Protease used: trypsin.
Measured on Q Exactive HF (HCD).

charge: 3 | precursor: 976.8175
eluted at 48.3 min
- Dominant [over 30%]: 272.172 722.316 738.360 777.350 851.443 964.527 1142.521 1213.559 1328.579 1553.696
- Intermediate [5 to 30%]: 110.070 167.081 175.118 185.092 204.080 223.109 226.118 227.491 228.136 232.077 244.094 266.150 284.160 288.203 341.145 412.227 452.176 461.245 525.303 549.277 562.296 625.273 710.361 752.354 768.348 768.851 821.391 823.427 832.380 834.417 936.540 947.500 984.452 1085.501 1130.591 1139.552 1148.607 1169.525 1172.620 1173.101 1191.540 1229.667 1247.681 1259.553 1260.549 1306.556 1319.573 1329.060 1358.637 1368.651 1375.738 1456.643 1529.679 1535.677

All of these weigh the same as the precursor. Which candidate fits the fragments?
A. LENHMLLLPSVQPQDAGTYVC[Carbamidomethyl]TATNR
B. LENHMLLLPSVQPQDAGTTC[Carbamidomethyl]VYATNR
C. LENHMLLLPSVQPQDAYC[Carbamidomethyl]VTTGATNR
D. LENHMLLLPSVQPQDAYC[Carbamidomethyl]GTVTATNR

Option: A; peptide: LENHMLLLPSVQPQDAGTYVC[Carbamidomethyl]TATNR.

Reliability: 0.99
Peak assignments:
mz,ion
175.12,y(1) +R
461.25,y(4) +ATN
562.30,y(5) +T
722.32,y(6) +C[Carbamidomethyl]
821.39,y(7) +V
984.45,y(8) +Y
1085.50,y(9) +T
1142.52,y(10) +G
1213.56,y(11) +A
1328.58,y(12) +D
1456.64,y(13) +Q
1553.70,y(14) +P
777.35,y(14)++
625.27,b(5)
738.36,b(6) +L
851.44,b(7) +L
964.53,b(8) +L
1148.61,b(10) +PS
1247.68,b(11) +V
1375.74,b(12) +Q
1535.68,y(14)-H2O
768.35,y(14)-H2O++
832.38,y(15)-H2O++
834.42,b(7)-NH3
947.50,b(8)-NH3
1130.59,b(10)-H2O
1229.67,b(11)-H2O
1368.65,b(25)-H2O++
710.36,a(6)
167.08,internal PS-H2O
185.09,internal PS
226.12,internal QP
244.09,internal EN
266.15,internal PSV-H2O
284.16,internal PSV
341.15,internal PQD
110.07,H immonium
768.85,y(14)-H2O++ M+1